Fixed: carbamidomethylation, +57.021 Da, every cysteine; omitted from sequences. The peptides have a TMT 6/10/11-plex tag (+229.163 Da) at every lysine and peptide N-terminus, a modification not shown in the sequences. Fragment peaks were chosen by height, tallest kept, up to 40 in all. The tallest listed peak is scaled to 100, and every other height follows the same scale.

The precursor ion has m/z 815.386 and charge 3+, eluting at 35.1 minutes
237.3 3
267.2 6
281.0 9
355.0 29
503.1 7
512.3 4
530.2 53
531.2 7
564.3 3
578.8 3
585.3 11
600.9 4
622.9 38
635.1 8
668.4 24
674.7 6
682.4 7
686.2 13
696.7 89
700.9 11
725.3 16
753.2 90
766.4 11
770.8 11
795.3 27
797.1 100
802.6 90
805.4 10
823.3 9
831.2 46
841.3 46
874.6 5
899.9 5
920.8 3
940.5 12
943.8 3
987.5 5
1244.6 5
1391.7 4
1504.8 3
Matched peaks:
ion	m/z
y6	530.2
y9	841.3
y10	940.5
y12++	600.9
b3	585.3
b6	987.5
b8	1244.6
b8++	622.9
b9	1391.7
b10	1504.8
b10++	753.2
b11++	802.6
b12++	831.2
b13++	874.6
y6-H2O	512.3
y8-H3PO4	686.2
y8-H2O	766.4
y9-H2O	823.3
y6 M+1	531.2
Proposed sequence: QQVSWEQEFLVGSS(ph)PGGSGR
Probability: 85%
Theoretical neutral mass: 2443.1372 Da; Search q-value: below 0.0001; Source protein: Spindlin interactor and repressor of chromatin-binding protein (SPINDOC, Q9BUA3); Protein's organism: Homo sapiens; Neutral mass: 2443.136 Da; Stretches of unproven order: Q1-V3, S4-E6, Q7-E8, P15-R20

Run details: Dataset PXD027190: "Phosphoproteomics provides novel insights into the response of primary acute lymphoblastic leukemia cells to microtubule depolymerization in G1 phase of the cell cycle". The sample comes from Homo sapiens. Peptides were generated by digestion with trypsin. What were the spectra measured on? Orbitrap Fusion Lumos. MS2 resolution: low (0.5 m/z tolerance).